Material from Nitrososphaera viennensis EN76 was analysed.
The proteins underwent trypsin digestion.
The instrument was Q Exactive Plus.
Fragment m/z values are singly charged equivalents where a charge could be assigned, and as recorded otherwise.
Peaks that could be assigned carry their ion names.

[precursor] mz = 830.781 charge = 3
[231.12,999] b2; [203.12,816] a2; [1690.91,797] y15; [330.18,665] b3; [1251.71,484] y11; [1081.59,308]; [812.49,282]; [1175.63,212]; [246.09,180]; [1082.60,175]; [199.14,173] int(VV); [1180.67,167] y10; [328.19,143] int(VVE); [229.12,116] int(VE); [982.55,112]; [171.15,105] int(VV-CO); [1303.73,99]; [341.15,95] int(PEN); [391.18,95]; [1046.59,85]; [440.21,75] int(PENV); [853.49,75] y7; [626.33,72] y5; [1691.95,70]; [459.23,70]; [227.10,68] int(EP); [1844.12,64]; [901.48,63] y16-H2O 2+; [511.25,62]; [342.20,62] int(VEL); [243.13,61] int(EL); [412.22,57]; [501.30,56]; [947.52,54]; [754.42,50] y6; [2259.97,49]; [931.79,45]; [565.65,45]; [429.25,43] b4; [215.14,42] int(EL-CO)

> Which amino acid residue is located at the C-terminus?
K = lysine.

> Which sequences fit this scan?
1. MVVVELEPENVAVVEVKDNLHK - confident

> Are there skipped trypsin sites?
1 in total, after K17.